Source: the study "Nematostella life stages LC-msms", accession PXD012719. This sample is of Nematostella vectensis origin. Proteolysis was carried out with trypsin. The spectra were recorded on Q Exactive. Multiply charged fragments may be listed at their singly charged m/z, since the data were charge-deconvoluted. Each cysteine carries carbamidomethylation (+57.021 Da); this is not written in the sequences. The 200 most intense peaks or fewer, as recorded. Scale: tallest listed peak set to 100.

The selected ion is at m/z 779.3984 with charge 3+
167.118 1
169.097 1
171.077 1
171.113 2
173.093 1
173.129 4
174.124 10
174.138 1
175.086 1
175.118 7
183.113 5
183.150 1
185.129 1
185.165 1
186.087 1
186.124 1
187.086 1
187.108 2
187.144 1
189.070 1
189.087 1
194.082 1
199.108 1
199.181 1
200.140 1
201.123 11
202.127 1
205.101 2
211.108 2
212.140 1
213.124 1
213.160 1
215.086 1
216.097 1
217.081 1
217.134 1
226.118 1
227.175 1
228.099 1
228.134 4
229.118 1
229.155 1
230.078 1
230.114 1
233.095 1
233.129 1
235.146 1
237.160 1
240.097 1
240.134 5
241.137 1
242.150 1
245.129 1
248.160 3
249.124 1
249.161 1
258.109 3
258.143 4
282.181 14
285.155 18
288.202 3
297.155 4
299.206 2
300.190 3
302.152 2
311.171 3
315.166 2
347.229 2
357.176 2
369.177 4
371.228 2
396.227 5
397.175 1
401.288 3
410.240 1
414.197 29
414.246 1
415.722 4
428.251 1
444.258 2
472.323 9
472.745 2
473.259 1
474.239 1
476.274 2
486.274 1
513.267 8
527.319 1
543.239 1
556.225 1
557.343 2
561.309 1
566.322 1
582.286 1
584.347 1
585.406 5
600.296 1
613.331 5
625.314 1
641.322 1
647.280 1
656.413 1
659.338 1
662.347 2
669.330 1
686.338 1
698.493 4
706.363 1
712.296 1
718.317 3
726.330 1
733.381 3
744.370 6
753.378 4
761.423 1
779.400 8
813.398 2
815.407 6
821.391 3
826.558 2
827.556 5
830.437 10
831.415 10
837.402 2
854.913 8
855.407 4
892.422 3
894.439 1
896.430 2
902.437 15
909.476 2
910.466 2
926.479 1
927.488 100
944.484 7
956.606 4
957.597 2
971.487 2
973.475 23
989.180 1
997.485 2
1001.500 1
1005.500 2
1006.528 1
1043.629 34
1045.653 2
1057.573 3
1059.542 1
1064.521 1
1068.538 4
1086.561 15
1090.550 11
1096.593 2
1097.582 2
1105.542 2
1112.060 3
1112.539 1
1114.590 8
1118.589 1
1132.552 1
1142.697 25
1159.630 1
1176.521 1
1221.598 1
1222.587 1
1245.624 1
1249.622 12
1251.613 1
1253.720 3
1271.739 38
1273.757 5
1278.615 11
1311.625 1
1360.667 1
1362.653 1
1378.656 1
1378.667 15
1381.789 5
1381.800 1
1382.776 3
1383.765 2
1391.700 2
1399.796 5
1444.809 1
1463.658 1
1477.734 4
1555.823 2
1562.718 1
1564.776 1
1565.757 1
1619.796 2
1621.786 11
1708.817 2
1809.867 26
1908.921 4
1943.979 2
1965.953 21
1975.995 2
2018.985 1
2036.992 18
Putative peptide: ISVAGVTSGSVEYLASAMHEVTK, probability 99%
Modifications: none; Calculated mass: 2335.1730 Da; Matched intensity: 33%; Bonds covered: 21 of 22; Protein: Aspartate aminotransferase (NEMVEDRAFT_v1g86861, A7RMR5); Protein positions: 383-405; Taxon: Nematostella vectensis
Annotated peaks: 173.129: a2, 183.113: b2-H2O, 201.123: b2, 202.127: b2 M+1, 228.134: int VAG, 230.114: int ASA, 240.134: int SVA-H2O, 241.137: int SVA-H2O M+1, 248.160: y2, 249.161: y2 M+1, 258.143: int SVA, 282.181: b3-H2O, 300.190: b3, 315.166: int SVAG, 347.229: y3, 371.228: b4, 410.240: b5-H2O, 428.251: b5, 476.274: y4, 527.319: b6, 613.331: y5, 625.314: y11++, 744.370: y6, 779.400: parent+++, 815.407: y7, 854.913: y16++, 896.430: y17-H2O++, 902.437: y8, 973.475: y9, 1068.538: y21++, 1086.561: y10, 1112.060: y22++, 1249.622: y11, 1378.667: y12, 1477.734: y13, 1564.776: y14, 1621.786: y15, 1708.817: y16, 1809.867: y17, 1908.921: y18, 1965.953: y19, 2018.985: y20-H2O, 2036.992: y20